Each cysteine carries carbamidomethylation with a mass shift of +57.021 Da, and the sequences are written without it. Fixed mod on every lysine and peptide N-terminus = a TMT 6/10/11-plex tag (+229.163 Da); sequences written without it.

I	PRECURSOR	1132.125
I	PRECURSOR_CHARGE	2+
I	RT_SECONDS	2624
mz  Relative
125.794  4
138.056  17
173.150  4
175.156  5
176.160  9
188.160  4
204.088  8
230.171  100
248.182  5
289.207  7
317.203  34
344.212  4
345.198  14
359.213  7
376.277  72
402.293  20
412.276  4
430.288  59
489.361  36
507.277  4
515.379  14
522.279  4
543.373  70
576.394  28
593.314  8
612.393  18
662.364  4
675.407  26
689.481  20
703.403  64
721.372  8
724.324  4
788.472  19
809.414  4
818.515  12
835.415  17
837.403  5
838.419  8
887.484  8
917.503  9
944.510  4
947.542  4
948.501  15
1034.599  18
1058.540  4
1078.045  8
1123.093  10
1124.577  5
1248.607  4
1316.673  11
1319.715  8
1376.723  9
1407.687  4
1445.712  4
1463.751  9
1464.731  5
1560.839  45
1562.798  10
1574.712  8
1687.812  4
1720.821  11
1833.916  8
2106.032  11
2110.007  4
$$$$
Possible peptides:
#1 SLLCPSGGEVSEELSLK - almost certain, 99%
PTMs: only the fixed ones | Calculated monoisotopic mass: 2262.2183 Da | Explained intensity: 72% | Bonds covered: 14 of 16 | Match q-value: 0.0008 | Protein match: Alpha-2-macroglobulin (A2M, P01023) | Residues: 918-934 | Observed mass: 2262.235 Da | Cleavage: one end was not made by the enzyme
Peak annotations: 230.171 whole tag; 376.277 y1+; 543.373 b3+; 703.403 b4+; 430.288 b2+; 1560.839 y13+; 489.361 y2+; 317.203 b1+; 576.394 y3+; 675.407 a4+; 402.293 a2+; 689.481 y4+; 1034.599 y7+; 515.379 a3+; 818.515 y5+; 1316.673 b11+; 1123.093 p-H2O++; 1376.723 y11+; 1463.751 y12+; 1319.715 y10+; 1833.916 y15+; 887.484 b6+; 289.207 a1+; 944.510 b7+; 412.276 b2-H2O+; 1445.712 b12+; 1687.812 b14+; 947.542 y6+

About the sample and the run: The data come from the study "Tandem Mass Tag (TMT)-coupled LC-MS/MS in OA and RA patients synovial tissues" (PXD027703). Sample: Homo sapiens. Recorded for this sample: run type: fraction series; material: synovial tissue; mixed groups: rheumatoid arthritis pools and osteoarthritis pools; extract: high pH reversed-phase peptide fraction. Digestion protease: trypsin. MS instrument: Q Exactive | fragmentation: HCD.